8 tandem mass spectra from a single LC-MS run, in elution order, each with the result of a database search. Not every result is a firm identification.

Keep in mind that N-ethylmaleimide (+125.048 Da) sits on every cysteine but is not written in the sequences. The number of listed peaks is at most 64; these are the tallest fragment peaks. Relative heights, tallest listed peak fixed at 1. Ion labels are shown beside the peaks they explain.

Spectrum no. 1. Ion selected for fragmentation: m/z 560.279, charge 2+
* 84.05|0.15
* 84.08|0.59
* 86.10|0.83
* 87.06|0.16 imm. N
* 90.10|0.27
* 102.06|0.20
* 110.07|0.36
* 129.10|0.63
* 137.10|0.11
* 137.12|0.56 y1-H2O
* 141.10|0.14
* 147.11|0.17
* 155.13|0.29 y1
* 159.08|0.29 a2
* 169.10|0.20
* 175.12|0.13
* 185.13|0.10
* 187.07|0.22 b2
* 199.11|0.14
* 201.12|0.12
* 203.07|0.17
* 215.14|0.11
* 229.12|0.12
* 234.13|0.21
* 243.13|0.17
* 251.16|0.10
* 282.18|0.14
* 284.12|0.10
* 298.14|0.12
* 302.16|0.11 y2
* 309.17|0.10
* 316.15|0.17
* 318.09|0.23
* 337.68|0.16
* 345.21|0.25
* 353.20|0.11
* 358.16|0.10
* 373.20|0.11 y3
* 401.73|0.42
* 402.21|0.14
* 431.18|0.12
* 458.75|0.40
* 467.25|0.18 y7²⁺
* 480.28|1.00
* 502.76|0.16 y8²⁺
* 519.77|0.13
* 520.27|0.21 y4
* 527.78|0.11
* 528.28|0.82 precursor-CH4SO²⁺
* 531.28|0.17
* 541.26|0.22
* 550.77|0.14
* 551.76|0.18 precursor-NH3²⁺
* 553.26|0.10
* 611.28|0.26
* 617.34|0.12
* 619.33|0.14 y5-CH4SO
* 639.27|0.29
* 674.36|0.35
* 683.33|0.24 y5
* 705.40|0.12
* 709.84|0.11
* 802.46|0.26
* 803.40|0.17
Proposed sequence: DANK(+8.01)YFAM(+15.99)K(+8.01)
Reliability: high
Elemental formula: C37[13C]12H74N8[15N]4O15S | Share of listed intensity explained: 25% | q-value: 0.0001 | Protein: Ribosomal protein S6 kinase (S6k, P91656) | Position in protein: 101-109 | Measured neutral mass: 1118.543 Da | Stretches of unproven order: N3-K4

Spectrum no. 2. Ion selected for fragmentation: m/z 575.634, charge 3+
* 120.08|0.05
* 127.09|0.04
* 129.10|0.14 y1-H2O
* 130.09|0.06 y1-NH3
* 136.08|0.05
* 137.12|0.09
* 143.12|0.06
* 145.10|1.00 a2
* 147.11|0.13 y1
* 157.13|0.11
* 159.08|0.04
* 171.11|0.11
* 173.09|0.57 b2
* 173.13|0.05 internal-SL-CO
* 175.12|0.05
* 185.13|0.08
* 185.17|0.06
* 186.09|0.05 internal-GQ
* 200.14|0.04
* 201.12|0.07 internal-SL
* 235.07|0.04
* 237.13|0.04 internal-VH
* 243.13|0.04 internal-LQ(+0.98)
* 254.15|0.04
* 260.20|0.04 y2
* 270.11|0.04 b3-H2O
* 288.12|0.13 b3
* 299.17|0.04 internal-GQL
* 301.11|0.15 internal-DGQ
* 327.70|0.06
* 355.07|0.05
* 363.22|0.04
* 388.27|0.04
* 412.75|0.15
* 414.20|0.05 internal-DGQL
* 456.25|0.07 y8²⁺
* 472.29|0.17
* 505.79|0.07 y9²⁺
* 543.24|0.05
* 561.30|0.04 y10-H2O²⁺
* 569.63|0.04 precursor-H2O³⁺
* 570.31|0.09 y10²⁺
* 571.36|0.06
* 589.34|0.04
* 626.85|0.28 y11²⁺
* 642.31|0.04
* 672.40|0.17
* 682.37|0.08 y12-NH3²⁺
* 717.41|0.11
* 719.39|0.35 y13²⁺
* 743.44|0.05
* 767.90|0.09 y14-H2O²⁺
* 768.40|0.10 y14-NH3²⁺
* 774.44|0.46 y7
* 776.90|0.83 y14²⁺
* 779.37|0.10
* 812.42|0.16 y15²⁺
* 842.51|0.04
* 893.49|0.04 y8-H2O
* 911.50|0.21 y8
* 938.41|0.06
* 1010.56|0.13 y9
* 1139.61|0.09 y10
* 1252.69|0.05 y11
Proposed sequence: TADGQLQ(+0.98)VHPQTTSLK
Reliability: very high
Elemental formula: C73H121N21O27 | Share of listed intensity explained: 73% | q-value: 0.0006 | Protein: Inositol-3-phosphate synthase (Inos, O97477) | Position in protein: 37-52 | Measured neutral mass: 1723.880 Da | Stretches of unproven order: G4-Q5, P10-S14

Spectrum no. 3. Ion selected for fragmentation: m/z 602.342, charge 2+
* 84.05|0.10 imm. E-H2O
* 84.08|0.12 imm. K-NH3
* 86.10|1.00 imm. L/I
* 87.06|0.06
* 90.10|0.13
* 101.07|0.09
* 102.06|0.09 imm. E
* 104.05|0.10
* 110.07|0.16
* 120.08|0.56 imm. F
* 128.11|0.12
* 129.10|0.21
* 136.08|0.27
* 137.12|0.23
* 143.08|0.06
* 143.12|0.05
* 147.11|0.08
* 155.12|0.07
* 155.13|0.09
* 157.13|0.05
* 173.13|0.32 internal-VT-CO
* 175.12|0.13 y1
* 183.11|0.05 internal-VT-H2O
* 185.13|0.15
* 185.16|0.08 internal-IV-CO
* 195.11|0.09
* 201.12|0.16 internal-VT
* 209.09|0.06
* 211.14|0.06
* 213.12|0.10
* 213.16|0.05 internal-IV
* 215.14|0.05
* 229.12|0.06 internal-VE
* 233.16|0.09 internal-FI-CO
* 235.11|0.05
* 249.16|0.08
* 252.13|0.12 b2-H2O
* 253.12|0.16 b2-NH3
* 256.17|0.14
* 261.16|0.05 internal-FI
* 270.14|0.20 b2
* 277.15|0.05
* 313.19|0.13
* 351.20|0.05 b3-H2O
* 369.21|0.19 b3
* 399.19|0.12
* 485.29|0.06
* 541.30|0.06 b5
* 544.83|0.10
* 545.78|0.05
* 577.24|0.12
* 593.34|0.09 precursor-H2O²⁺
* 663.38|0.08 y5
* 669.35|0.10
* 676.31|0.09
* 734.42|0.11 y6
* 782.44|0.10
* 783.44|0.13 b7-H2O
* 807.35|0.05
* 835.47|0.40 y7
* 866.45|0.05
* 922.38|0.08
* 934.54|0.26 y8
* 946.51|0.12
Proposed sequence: (+26.02)-DKVTAFIVER
Reliability: moderate
Measured neutral mass: 1202.669 Da

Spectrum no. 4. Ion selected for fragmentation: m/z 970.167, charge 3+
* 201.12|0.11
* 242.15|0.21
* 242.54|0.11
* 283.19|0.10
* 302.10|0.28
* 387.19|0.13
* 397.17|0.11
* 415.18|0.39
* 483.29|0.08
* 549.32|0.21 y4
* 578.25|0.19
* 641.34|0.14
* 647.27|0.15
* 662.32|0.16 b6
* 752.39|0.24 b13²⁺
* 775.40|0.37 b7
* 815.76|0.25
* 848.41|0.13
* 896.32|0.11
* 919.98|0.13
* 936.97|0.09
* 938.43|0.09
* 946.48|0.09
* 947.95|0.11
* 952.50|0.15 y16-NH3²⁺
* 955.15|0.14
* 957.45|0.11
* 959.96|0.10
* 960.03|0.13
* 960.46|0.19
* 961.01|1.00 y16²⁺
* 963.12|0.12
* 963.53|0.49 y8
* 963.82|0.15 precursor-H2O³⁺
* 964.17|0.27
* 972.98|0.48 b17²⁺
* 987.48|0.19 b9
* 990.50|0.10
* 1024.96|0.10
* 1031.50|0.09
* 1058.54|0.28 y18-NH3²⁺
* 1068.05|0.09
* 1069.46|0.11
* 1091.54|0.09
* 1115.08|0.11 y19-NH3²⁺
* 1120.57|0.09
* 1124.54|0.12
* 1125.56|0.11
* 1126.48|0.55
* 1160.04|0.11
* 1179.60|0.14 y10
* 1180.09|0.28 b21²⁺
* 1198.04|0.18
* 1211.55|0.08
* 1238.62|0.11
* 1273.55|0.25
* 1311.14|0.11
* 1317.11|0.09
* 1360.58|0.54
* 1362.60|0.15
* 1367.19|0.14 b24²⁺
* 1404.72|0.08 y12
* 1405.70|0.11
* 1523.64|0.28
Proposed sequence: AVYEAQLPDGFRRPQTDTALENFIR selected as M+1
Reliability: high
Elemental formula: C129H199N37O40 | Share of listed intensity explained: 37% | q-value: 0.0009 | Measured neutral mass: 2907.479 Da (M+1 peak) | Stretches of unproven order: A1-Q6, P8-D9, G10-R13, P14-Q15, T16-D17, T18-E21, N22-I24

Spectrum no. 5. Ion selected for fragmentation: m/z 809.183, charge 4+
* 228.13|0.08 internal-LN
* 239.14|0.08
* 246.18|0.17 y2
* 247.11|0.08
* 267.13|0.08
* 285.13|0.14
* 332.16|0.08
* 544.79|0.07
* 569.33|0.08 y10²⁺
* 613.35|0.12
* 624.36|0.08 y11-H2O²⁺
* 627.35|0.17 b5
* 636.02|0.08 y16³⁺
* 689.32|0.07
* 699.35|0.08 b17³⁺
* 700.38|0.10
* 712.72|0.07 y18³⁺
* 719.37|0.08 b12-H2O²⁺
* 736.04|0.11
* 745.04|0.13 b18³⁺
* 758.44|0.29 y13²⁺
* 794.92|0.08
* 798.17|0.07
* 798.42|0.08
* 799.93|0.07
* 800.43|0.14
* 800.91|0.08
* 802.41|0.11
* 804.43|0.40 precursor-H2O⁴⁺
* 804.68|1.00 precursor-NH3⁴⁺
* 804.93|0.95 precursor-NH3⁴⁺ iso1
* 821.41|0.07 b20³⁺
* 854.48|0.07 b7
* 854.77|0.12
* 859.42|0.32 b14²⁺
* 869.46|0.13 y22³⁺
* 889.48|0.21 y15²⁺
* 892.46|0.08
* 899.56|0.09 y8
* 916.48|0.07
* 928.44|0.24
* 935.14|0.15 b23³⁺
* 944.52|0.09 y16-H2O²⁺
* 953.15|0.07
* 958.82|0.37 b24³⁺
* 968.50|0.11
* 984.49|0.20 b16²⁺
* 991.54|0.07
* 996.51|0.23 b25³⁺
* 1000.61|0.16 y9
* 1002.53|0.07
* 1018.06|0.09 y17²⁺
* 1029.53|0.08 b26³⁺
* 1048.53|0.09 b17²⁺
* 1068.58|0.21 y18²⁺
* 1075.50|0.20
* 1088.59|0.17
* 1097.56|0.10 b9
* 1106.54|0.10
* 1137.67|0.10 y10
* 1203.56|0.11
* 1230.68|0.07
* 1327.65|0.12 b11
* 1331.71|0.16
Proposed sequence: LRLEDLNNETEKFDLHQHTQVLEALVK selected as M+1
Reliability: very high
Elemental formula: C142H230N40O46 | Share of listed intensity explained: 67% | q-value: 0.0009 | Protein: Golgin-84 (Golgin84, Q8SZ63) | Position in protein: 130-156 | Measured neutral mass: 3232.703 Da (M+1 peak) | Stretches of unproven order: L1-D5, L6-N7, N8-E9, F13-D14, L15-H16, V21-E23

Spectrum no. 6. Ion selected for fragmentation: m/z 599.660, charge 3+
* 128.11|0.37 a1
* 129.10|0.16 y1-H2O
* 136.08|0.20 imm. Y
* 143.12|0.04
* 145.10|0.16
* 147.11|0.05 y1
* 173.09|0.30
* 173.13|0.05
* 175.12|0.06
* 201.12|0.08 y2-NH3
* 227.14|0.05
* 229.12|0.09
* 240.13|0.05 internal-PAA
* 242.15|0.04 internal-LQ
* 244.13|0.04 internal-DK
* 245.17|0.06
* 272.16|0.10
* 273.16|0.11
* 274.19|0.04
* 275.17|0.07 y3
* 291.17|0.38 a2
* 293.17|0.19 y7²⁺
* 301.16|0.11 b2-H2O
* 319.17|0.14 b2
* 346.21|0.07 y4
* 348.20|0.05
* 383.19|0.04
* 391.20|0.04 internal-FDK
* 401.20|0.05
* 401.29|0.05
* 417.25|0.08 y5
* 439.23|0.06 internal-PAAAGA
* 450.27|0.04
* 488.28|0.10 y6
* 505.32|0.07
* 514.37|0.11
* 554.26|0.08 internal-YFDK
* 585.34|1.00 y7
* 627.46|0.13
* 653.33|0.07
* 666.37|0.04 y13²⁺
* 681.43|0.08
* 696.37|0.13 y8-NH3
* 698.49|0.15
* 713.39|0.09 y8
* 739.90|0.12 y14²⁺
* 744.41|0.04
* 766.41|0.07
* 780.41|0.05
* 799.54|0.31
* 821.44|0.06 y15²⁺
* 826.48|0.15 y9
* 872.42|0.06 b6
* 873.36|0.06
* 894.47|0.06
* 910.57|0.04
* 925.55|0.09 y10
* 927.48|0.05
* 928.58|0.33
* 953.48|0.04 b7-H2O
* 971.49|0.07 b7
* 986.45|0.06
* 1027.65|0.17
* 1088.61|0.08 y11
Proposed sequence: (+42.01)-LYFDKYVLQPAAAGAK
Reliability: high
Elemental formula: C86H129N19O23 | Share of listed intensity explained: 57% | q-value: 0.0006 | Protein: ATPase family AAA domain-containing protein 3A homolog (bor, Q9VEX6) | Position in protein: 493-508 | Measured neutral mass: 1795.958 Da | Stretches of unproven order: D4-K5, G14-A15

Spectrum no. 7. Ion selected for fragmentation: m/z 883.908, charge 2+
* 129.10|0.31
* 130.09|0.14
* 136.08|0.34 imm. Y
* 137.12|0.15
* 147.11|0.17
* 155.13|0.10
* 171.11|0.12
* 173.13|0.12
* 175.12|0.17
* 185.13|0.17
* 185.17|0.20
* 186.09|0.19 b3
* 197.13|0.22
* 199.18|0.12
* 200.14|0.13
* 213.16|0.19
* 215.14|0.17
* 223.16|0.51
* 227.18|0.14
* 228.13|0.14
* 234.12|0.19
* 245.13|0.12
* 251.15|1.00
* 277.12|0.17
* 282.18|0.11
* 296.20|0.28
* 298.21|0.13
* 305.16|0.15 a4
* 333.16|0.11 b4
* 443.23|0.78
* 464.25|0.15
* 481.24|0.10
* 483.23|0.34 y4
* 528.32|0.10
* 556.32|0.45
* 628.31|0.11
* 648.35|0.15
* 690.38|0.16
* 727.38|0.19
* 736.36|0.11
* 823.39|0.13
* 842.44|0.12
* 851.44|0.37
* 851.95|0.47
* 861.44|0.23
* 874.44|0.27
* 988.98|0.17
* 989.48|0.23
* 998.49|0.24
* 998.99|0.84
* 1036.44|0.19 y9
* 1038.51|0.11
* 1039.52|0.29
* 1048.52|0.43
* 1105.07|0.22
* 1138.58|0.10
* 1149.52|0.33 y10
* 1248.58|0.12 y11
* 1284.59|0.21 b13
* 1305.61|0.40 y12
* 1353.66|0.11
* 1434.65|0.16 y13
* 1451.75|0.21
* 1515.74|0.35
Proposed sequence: GGAFEGVIDDHVSPFGY
Reliability: high
Elemental formula: C81H111N19O26 | Share of listed intensity explained: 17% | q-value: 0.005 | Protein: AT21416p (Past1, Q8T8W3) | Position in protein: 415-431 | Measured neutral mass: 1765.801 Da | Cleavage: one end was not made by the enzyme | Stretches of unproven order: G1-A3, D9-S13, P14-Y17

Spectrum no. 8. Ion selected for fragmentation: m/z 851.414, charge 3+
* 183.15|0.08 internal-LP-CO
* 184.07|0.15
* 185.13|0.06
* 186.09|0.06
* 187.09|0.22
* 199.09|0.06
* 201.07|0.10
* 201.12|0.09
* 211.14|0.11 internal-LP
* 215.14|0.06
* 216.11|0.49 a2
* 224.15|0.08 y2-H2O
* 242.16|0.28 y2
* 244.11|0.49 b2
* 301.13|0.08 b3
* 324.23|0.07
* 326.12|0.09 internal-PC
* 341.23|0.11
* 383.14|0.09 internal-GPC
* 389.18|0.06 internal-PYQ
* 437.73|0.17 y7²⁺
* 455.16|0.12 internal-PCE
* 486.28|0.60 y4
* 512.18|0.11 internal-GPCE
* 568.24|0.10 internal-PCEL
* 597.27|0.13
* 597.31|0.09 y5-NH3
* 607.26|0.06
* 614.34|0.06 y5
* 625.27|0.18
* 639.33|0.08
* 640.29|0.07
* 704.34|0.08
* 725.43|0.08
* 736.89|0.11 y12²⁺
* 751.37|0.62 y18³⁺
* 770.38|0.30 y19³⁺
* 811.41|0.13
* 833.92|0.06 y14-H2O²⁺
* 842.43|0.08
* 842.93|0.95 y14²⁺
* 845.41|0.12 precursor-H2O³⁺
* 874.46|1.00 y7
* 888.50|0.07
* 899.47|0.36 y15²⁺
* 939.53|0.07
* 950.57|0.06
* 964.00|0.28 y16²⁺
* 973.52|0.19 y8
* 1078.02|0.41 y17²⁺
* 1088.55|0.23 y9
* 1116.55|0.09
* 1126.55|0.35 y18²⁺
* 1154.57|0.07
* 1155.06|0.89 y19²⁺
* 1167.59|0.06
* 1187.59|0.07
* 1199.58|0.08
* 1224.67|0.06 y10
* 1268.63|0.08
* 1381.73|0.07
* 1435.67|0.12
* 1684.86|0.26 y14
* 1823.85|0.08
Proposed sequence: GWGPCELPDTFK(+8.01)DVPYQPFSK(+8.01)
Reliability: very high
Elemental formula: C107[13C]12H166N22[15N]4O34S | Share of listed intensity explained: 77% | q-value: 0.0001 | Protein: Eukaryotic translation initiation factor 3 subunit D-1 (eIF3d1, Q9VCK0) | Position in protein: 25-45 | Measured neutral mass: 2551.220 Da | Stretches of unproven order: G1-W2, P8-D9, T10-F11, P15-Y16, P18-F19, S20-K21

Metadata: Species sampled: Drosophila melanogaster. The sample: strain: S2R+; material: cells; silac mix: Hakai knockdown (heavy) vs lacZ control knockdown (light), forward. Enzyme: trypsin. The measurements used Q Exactive Plus as the mass spectrometer and HCD for fragmentation.